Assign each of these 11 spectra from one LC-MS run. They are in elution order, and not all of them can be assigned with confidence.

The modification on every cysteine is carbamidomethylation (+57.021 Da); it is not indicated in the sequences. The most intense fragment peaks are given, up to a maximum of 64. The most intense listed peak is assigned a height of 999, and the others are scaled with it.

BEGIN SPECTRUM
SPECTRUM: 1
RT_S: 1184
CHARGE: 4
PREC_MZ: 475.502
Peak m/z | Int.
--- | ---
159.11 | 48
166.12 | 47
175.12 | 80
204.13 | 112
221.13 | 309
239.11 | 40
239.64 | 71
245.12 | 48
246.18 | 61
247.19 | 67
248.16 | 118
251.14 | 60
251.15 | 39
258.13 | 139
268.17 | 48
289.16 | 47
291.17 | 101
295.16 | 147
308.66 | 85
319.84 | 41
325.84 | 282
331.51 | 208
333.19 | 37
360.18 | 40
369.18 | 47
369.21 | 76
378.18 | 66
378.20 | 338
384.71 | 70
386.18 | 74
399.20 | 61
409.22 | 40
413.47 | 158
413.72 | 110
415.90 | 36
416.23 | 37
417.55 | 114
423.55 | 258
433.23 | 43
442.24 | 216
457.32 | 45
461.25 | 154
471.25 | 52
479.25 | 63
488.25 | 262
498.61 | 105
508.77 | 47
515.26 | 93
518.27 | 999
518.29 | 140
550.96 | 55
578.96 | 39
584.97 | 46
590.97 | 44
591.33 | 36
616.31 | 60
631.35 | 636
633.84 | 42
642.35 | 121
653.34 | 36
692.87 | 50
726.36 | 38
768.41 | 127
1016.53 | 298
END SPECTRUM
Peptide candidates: none found

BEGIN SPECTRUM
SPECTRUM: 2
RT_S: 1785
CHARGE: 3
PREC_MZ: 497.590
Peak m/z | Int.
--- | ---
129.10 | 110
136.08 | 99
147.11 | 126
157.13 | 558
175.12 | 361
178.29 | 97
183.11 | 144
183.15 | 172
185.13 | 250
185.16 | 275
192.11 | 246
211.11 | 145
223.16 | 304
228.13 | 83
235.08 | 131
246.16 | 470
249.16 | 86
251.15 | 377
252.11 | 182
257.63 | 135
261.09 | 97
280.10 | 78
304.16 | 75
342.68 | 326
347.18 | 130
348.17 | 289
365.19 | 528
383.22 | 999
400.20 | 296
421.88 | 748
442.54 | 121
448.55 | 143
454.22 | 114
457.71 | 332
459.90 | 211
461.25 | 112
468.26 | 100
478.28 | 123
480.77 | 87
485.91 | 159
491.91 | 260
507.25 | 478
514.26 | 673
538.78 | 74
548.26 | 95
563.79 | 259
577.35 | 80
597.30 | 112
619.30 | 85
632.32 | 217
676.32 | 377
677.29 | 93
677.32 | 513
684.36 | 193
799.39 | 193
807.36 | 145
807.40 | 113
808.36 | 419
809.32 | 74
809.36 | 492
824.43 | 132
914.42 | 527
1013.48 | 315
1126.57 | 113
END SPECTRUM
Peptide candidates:
1) LNHLVDDK[+42.0106]MHAR: 0.99
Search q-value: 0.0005 | Protein match: DNA-directed RNA polymerase subunit beta (rpoB, P0A8V4)
Peak assignments: 175.12 is y1; 246.16 is y2; 383.22 is y3; 192.11 is y3^2; 514.26 is y4; 257.63 is y4^2; 684.36 is y5; 342.68 is y5^2; 799.39 is y6; 400.20 is y6^2; 914.42 is y7; 457.71 is y7^2; 1013.48 is y8; 507.25 is y8^2; 1126.57 is y9; 563.79 is y9^2; 632.32 is y10^2; 421.88 is y10^3; 459.90 is y11^3; 228.13 is b2; 365.19 is b3; 478.28 is b4; 577.35 is b5; 807.40 is b7; 211.11 is b2-NH3; 347.18 is b3-H2O; 348.17 is b3-NH3; 461.25 is b4-NH3; 491.91 is prec-NH3^3; 223.16 is int HL-CO; 251.15 is int HL; 252.11 is int NH

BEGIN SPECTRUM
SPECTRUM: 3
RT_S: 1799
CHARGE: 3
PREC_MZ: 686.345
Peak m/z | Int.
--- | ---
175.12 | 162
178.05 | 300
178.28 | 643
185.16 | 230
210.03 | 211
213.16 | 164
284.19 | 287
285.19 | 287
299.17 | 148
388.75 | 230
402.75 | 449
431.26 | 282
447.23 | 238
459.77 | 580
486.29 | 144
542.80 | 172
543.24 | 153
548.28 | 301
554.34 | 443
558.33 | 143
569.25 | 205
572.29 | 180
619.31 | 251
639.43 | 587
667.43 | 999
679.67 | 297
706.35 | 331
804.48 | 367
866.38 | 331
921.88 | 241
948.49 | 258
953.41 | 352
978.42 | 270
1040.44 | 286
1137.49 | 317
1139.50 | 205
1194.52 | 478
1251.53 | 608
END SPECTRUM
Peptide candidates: none found

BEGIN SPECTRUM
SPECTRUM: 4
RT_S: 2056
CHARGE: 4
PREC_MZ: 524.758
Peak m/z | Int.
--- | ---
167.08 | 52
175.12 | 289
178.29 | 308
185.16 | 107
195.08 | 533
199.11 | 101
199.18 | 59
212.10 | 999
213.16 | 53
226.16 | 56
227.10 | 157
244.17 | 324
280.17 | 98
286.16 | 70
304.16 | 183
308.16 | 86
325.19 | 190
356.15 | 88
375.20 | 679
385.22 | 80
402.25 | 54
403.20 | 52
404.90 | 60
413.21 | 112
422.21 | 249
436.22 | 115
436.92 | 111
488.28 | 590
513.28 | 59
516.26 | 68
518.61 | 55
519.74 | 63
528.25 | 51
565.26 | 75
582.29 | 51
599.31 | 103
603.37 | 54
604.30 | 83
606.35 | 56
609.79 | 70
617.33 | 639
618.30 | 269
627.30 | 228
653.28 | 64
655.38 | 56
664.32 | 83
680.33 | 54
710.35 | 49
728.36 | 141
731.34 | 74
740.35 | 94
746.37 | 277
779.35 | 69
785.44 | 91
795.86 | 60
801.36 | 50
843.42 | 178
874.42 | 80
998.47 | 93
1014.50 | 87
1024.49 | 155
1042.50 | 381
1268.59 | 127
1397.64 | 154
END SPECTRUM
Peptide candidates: unidentified

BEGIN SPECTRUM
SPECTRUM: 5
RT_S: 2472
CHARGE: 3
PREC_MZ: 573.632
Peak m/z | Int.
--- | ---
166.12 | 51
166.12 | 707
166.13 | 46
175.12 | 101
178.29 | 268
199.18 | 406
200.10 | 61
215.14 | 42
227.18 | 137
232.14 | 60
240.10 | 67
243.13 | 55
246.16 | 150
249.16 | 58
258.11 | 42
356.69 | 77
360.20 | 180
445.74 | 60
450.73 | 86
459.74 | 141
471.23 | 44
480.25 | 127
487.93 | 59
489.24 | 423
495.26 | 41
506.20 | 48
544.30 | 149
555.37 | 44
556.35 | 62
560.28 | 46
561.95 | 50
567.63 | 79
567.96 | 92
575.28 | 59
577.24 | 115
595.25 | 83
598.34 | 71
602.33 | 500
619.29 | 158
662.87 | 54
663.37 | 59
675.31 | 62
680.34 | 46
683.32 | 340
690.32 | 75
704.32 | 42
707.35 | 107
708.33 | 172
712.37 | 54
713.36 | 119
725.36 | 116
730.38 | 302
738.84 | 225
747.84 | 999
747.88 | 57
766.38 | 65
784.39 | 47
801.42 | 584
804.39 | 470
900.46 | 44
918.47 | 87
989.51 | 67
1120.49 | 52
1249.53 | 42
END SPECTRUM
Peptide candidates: no peptide assigned

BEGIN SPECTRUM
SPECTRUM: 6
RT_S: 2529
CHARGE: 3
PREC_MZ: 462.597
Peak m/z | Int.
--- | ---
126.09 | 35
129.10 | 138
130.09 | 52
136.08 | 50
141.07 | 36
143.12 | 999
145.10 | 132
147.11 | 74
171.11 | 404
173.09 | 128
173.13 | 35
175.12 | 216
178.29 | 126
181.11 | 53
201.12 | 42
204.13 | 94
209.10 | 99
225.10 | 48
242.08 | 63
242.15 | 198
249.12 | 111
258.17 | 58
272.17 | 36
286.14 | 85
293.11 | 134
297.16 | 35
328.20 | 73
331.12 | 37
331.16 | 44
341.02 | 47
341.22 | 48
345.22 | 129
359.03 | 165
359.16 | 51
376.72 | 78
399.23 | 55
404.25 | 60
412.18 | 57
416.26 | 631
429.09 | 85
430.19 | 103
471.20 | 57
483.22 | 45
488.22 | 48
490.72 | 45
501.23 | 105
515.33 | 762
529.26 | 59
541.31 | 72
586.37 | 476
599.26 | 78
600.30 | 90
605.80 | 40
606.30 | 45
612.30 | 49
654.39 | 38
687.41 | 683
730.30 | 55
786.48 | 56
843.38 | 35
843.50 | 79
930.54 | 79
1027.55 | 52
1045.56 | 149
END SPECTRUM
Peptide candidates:
1) AVAVDSGVTAVAK[+42.0106]R: 0.99
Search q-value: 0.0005 | Protein match: DNA-directed RNA polymerase subunit beta (rpoB, P0A8V4)
Peak assignments: 175.12 is y1; 345.22 is y2; 416.26 is y3; 515.33 is y4; 258.17 is y4^2; 586.37 is y5; 687.41 is y6; 786.48 is y7; 843.50 is y8; 930.54 is y9; 1045.56 is y10; 171.11 is b2; 242.15 is b3; 341.22 is b4; 600.30 is b7; 328.20 is y2-NH3; 399.23 is y3-NH3; 1027.55 is y10-H2O; 143.12 is a2; 145.10 is int TA-CO; 173.09 is int TA; 173.13 is int VT-CO; 201.12 is int VT; 286.14 is int AVD; 359.16 is int VDSG; 126.09 is imm K(ac)-NH3

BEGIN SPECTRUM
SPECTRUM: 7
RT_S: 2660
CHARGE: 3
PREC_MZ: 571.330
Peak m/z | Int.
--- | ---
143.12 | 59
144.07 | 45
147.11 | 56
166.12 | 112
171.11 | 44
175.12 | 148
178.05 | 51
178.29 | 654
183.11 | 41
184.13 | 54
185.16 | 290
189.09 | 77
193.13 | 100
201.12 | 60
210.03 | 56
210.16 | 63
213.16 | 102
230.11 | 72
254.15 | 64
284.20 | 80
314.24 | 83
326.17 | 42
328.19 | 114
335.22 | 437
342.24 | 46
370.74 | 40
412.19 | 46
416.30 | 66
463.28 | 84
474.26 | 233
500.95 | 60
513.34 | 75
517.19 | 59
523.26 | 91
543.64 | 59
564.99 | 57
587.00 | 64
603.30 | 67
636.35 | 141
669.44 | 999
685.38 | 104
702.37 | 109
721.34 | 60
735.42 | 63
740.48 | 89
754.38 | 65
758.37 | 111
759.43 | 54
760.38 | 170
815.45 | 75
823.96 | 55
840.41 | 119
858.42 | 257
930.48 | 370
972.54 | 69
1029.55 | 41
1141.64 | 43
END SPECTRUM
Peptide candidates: unidentified

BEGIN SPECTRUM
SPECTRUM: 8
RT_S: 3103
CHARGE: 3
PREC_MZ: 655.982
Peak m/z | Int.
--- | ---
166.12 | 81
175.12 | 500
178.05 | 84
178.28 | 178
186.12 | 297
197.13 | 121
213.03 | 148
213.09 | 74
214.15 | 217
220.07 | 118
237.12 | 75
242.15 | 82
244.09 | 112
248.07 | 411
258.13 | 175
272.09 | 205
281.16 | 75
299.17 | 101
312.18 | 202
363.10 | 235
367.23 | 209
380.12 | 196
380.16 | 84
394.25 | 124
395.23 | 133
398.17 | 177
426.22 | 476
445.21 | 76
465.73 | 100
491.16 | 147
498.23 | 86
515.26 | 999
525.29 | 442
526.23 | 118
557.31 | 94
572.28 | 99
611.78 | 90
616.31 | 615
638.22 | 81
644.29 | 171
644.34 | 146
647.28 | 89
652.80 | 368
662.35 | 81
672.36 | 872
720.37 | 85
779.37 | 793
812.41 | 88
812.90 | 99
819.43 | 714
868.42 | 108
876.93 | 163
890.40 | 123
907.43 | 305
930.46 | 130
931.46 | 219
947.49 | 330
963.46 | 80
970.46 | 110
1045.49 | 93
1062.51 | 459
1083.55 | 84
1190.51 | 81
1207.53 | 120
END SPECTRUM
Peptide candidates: no confident match

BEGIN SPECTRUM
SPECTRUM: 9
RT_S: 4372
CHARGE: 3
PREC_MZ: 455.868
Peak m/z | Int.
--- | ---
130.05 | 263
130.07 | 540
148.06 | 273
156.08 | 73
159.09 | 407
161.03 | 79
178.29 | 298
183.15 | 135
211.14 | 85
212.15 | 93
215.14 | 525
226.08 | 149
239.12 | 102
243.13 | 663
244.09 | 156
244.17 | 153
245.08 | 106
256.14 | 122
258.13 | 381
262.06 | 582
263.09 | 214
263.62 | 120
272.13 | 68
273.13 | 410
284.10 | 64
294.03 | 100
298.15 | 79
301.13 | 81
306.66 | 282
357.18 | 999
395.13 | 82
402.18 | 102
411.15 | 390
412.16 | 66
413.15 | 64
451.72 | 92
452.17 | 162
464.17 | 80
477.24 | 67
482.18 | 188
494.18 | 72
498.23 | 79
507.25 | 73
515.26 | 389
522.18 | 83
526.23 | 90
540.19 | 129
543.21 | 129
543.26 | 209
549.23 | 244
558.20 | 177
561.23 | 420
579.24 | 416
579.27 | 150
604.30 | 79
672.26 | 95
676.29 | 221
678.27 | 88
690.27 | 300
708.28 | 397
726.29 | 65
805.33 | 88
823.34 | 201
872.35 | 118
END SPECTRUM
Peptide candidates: none found

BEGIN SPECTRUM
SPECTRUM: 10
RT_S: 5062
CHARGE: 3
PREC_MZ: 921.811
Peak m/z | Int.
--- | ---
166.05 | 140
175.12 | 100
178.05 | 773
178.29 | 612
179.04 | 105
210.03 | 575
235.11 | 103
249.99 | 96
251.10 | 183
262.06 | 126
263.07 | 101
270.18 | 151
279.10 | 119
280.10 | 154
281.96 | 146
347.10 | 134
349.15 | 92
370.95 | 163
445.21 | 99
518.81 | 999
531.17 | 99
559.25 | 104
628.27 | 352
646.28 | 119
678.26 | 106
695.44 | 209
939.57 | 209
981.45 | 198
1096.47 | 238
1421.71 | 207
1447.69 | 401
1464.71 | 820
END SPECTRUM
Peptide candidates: unidentified

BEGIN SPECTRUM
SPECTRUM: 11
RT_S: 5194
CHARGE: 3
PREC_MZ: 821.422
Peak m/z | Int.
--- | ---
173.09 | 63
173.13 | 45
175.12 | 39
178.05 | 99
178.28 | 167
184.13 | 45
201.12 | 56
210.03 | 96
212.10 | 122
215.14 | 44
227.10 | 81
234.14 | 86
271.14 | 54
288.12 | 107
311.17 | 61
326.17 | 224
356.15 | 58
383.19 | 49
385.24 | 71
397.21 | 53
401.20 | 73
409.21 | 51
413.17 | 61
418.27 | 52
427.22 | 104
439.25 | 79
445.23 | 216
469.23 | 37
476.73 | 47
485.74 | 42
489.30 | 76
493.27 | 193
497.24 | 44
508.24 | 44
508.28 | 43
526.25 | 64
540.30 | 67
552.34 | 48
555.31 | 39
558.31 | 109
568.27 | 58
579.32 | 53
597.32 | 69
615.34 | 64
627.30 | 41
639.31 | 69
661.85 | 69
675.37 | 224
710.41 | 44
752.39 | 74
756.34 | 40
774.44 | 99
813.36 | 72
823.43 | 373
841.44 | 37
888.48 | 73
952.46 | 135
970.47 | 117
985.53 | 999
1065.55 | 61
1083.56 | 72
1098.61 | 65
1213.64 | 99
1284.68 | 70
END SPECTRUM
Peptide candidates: unknown

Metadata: Sampled organism(s): Escherichia coli. The study develops and validates false-discovery-rate estimation for protein-protein interactions identified by crosslinking mass spectrometry in E. coli. In this dataset, complexes affinity-purified from E. coli K12 strains with endogenously SPA-tagged RpoB, NusG or YacL were crosslinked with the photoactivatable crosslinker sulfo-SDA. Crosslinked peptides were separated by size exclusion and acquired per fraction in duplicate injections to map the binding site of YacL on RNA polymerase. Sample conditions: run type: fraction series; strain: K12; material: affinity pull-down eluate from cell lysate; genotype: SPA-tagged rpoB; treatment: anti-FLAG pull-down, bait RpoB; extract: sulfo-SDA crosslinked tryptic peptides, peptide size exclusion fraction; fraction: SEC fraction 10. The enzyme used for digestion was trypsin. Acquisition was done on Orbitrap Fusion Lumos.